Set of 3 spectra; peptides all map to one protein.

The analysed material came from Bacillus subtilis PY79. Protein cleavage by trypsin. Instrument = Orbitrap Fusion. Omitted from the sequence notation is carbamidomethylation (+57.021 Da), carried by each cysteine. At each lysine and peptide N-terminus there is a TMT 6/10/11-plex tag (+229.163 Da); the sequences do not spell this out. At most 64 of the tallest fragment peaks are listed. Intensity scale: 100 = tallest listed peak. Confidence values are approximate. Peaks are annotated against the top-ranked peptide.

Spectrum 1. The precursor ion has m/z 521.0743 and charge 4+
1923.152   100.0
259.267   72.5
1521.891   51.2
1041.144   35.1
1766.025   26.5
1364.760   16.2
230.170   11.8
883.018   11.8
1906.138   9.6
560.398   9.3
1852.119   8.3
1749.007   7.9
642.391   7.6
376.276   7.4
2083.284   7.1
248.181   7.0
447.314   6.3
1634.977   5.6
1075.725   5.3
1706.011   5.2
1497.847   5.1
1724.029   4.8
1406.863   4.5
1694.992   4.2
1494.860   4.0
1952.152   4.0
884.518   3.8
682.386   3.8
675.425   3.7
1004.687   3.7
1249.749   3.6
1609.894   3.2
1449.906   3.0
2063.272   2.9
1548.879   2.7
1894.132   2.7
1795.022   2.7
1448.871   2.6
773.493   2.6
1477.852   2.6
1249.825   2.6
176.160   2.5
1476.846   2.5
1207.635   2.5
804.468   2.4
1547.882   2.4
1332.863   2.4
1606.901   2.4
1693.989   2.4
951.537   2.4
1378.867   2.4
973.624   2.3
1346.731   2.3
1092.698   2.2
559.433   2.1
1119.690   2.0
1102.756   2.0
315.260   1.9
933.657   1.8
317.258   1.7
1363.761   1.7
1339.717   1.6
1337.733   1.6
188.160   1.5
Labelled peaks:
| m/z | ion |
|---|---|
| 230.170 | intact tag |
| 376.276 | y1+ |
| 447.314 | y2+ |
| 559.433 | a1+ |
| 560.398 | y3+ |
| 675.425 | y4+ |
| 773.493 | b3+ |
| 804.468 | y5+ |
| 951.537 | y6+ |
| 1041.144 | prec++ |
| 1378.867 | a6+ |
| 1406.863 | b6+ |
| 1476.846 | y9-H2O+ |
| 1477.852 | y9-H2O+ M+1 |
| 1494.860 | y9+ |
| 1521.891 | b7+ |
| 1634.977 | b8+ |
| 1706.011 | b9+ |
Candidate: KGEKFEDLAK (firm, 99%)

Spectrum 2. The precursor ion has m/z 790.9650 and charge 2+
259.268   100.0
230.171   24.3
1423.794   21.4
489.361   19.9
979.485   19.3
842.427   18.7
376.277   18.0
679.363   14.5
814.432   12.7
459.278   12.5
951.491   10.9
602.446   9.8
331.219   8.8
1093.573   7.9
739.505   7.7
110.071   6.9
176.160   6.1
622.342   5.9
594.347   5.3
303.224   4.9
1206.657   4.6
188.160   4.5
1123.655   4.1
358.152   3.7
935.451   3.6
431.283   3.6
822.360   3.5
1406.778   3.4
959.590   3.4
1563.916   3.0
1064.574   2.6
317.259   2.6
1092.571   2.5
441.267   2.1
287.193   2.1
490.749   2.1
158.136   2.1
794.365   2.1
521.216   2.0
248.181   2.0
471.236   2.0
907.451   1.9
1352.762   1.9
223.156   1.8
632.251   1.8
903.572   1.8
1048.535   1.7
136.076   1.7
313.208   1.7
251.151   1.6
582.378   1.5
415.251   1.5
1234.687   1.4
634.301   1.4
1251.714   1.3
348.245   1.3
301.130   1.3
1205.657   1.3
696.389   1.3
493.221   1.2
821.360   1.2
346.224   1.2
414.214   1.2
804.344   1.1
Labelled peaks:
| m/z | ion |
|---|---|
| 110.071 | imm(H) |
| 136.076 | imm(Y) |
| 230.171 | intact tag |
| 303.224 | a1+ |
| 331.219 | b1+ |
| 358.152 | GYH internal |
| 376.277 | y1+ |
| 414.214 | YHI internal |
| 431.283 | a2+ |
| 441.267 | b2-H2O+ |
| 459.278 | b2+ |
| 471.236 | GYHI internal |
| 489.361 | y2+ |
| 521.216 | YGYH internal |
| 594.347 | a3+ |
| 602.446 | y3+ |
| 622.342 | b3+ |
| 679.363 | b4+ |
| 739.505 | y4+ |
| 814.432 | a5+ |
| 842.427 | b5+ |
| 951.491 | a6+ |
| 959.590 | y6+ |
| 979.485 | b6+ |
| 1064.574 | a7+ |
| 1092.571 | b7+ |
| 1205.657 | b8+ |
Candidate: TQYGYHIIK (firm, 99%)

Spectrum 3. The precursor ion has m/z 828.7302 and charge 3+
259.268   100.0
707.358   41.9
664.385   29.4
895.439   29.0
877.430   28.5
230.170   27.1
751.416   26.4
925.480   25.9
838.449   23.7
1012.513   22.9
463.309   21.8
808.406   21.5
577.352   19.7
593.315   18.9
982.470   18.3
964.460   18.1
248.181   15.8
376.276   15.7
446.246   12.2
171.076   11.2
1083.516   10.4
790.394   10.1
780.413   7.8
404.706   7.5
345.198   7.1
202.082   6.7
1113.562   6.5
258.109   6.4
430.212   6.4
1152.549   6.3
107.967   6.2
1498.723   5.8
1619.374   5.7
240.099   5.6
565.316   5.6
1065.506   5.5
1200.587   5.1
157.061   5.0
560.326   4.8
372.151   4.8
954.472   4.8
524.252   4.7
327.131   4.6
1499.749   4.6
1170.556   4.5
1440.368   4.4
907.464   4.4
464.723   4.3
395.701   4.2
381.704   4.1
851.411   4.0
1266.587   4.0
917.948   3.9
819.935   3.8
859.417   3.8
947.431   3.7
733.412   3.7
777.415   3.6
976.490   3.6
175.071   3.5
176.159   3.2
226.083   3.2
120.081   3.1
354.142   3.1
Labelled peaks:
| m/z | ion |
|---|---|
| 120.081 | imm(F) |
| 157.061 | SS-H2O internal |
| 175.071 | SS internal |
| 202.082 | SN internal |
| 230.170 | intact tag |
| 345.198 | b1+ |
| 376.276 | y1+ |
| 446.246 | b2+ |
| 463.309 | y2+ |
| 560.326 | y3-NH3+ |
| 565.316 | a3+ |
| 577.352 | y3+ |
| 593.315 | b3+ |
| 664.385 | y4+ |
| 707.358 | b4+ |
| 733.412 | y5-H2O+ |
| 751.416 | y5+ |
| 780.413 | a5+ |
| 790.394 | b5-H2O+ |
| 808.406 | b5+ |
| 838.449 | y6+ |
| 877.430 | b6-H2O+ |
| 895.439 | b6+ |
| 907.464 | y7-H2O+ |
| 925.480 | y7+ |
| 954.472 | a7+ |
| 964.460 | b7-H2O+ |
| 982.470 | b7+ |
| 1012.513 | y8+ |
| 1065.506 | b8-H2O+ |
| 1083.516 | b8+ |
| 1113.562 | y9+ |
| 1152.549 | b9-H2O+ |
| 1170.556 | b9+ |
| 1200.587 | y10+ |
| 1266.587 | b10-H2O+ |
Candidate: DTFNTSSTSNSTSSSSSNSK (firm, 99%)

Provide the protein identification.
Foldase protein PrsA (prsA, P24327).

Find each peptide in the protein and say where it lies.
KGEKFEDLAK (159-168), TQYGYHIIK (213-221), DTFNTSSTSNSTSSSSSNSK (273-292).

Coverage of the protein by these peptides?
39 of 292 residues (13%).